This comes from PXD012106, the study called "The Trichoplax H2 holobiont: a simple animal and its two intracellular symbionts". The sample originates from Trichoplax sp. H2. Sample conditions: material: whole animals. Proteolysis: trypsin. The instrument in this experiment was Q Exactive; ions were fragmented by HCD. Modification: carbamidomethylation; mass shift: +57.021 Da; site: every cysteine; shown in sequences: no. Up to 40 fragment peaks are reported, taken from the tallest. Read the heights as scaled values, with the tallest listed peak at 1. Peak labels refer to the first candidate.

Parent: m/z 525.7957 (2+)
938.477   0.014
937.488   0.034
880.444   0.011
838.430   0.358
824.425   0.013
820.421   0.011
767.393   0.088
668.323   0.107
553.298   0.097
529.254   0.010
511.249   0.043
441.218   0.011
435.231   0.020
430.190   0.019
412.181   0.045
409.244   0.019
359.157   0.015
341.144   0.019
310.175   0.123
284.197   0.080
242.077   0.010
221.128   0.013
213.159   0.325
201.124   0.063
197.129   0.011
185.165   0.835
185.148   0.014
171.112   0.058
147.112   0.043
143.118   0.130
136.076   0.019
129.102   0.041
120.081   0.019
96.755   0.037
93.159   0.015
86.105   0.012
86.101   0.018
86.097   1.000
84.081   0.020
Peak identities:
  147.112 y1 +K
  310.175 y2 +Y
  409.244 y3 +V
  553.298 y5 +GS
  668.323 y6 +D
  767.393 y7 +V
  838.430 y8 +A
  213.159 b2 +IV
  284.197 b3 +A
  129.102 y1-H2O
  820.421 y8-H2O
  185.165 a2
  143.118 internal VA-CO
  171.112 internal VA
  359.157 internal VDGS
  84.081 imm(K-NH3)
  86.097 imm(L/I)
  136.076 imm(Y)
Hits: {"IVAVDGSVYK": 0.99}
Mods: none; Monoisotopic mass: 1049.5757 Da; From protein: Phosphotransferase (TRIADDRAFT_50939, B3S8Y6); Order taken from the database: I1-V2, G6-S7